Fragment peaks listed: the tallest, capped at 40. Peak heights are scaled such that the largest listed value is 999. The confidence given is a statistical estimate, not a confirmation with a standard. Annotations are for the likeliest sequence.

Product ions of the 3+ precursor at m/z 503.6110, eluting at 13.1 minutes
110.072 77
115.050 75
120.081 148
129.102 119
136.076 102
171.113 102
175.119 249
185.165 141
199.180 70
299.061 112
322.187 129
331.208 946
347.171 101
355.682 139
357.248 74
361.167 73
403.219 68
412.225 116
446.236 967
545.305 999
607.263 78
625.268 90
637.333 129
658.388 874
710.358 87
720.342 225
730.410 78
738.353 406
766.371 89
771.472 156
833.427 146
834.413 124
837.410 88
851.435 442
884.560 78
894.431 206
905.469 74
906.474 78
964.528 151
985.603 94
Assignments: {"y1 +R": 175.119, "y3 +GV": 331.208, "y4 +D": 446.236, "y6 +VI": 658.388, "y7 +I": 771.472, "y8 +L": 884.560, "y9 +T": 985.603, "b2 +GG": 115.050, "b7": 625.268, "b8 +L": 738.353, "b9 +I": 851.435, "b7-H2O": 607.263, "b8-H2O": 720.342, "b8-NH3^2": 361.167, "b9-H2O": 833.427, "b9-NH3": 834.413, "a8": 710.358, "imm H": 110.072}
Possible identities:
* GGNTGHTLIVIDGVR, 50%
* GGNTGHTLVIIDGVR, 25%
These differ by one swap of neighbours.

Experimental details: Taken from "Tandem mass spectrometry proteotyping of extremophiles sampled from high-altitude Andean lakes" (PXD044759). Sample conditions: organism: unclassified Chromatiaceae bacterium; strain: isolate SS13; material: cells. Digestion: trypsin. The instrument in this experiment was Q Exactive HF.